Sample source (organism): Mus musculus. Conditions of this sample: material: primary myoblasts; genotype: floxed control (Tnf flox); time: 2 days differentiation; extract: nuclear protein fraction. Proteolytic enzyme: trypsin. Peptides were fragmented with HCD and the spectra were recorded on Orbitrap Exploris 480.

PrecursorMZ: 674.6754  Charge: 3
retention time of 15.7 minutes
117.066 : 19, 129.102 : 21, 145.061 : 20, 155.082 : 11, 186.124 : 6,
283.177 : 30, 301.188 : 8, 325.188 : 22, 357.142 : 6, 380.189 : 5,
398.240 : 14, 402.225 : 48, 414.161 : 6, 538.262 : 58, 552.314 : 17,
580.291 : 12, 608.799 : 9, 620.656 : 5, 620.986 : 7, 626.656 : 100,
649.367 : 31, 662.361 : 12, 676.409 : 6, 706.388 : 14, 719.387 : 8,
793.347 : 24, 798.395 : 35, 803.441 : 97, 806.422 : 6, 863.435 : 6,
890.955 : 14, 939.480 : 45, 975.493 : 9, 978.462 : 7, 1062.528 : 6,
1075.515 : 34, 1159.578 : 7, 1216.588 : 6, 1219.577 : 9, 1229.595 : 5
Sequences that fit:
* GSPGKPGPQGPSGDPGPPGPPGK: 0.99
Elemental formula: C88H136N26O29
Precursor mass error: +3.8 ppm
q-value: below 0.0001
Protein's organism: Mus musculus
Ions assigned:
117.066 : 19 a2+, 129.102 : 21 y1-H2O+, 145.061 : 20 b2+, 155.082 : 11 int PG, 186.124 : 6 y2-H2O+,
283.177 : 30 y3-H2O+, 301.188 : 8 y3+, 325.188 : 22 y7++, 357.142 : 6 int PSGD, 380.189 : 5 unassigned,
398.240 : 14 y4+, 402.225 : 48 y9++, 414.161 : 6 unassigned, 538.262 : 58 unassigned, 552.314 : 17 y6+,
580.291 : 12 y13++, 608.799 : 9 y14++, 620.656 : 5 unassigned, 620.986 : 7 unassigned, 626.656 : 100 y21+++,
649.367 : 31 y7+, 662.361 : 12 unassigned, 676.409 : 6 unassigned, 706.388 : 14 y8+, 719.387 : 8 unassigned,
793.347 : 24 unassigned, 798.395 : 35 y18++, 803.441 : 97 y9+, 806.422 : 6 b9+, 863.435 : 6 b10+,
890.955 : 14 y20++, 939.480 : 45 y21++, 975.493 : 9 y11+, 978.462 : 7 unassigned, 1062.528 : 6 y12+,
1075.515 : 34 unassigned, 1159.578 : 7 y13+, 1216.588 : 6 y14+, 1219.577 : 9 b14+, 1229.595 : 5 unassigned